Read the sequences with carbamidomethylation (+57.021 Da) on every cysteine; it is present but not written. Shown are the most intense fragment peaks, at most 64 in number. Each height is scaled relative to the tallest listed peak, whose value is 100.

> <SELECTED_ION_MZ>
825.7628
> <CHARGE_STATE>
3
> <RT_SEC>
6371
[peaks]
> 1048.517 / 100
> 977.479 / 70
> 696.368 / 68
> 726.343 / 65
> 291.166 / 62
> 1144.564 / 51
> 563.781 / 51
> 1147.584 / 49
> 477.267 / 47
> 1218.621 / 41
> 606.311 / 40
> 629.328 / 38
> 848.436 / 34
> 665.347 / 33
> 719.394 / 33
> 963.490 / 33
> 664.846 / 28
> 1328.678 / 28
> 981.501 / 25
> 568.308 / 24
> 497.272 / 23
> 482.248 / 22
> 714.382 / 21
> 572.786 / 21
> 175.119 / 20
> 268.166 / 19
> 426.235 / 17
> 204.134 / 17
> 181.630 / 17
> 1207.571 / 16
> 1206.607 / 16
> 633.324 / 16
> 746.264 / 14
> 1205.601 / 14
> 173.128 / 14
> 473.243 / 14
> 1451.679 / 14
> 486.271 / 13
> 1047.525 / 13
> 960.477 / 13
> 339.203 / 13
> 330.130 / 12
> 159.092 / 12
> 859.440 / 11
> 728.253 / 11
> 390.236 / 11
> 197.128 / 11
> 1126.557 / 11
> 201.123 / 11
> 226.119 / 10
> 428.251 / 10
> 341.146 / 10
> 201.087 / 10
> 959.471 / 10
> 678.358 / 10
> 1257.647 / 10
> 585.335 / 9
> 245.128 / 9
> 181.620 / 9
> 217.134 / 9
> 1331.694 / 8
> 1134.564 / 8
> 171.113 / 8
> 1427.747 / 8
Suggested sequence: SPQLAAQPSTYLAVAEELESVSGK
Estimated confidence: fairly confident
Mods: none
Calculated mass: 2474.2540 Da
Error: +5.1 ppm
Intensity explained: 59%
Cleavages seen: 17 of 23
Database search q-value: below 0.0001
Peak identities: 171.113 int(AV), 201.087 int(AE), 204.134 y2+, 226.119 int(PQ), 291.166 y3+, 330.130 int(AEE), 339.203 int(PQL), 390.236 y4+, 426.235 b4+, 477.267 y5+, 497.272 b5+, 568.308 b6+, 606.311 y6+, 633.324 int(PSTYLA), 678.358 b7-H2O+, 696.368 b7+, 719.394 y7+, 848.436 y8+, 959.471 y9-H2O+, 963.490 b10-H2O+, 977.479 y9+, 981.501 b10+, 1048.517 y10+, 1126.557 b11-H2O+, 1144.564 b11+, 1147.584 y11+, 1218.621 y12+, 1257.647 b12+, 1328.678 b13+, 1427.747 b14+

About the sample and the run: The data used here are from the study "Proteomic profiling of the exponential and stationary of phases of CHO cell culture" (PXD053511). The sample was taken from Cricetulus griseus. Sample conditions: strain: CHO-K1GS (non-antibody producing); material: cell pellet; medium: CD FortiCHO with 4 mM L-glutamine; treatment: cycloheximide before harvest; dose: 100 µg/ml for 5 min; time: 96 h (exponential phase). enzyme=trypsin. MS2 spectra: HCD, acquired on Orbitrap Eclipse.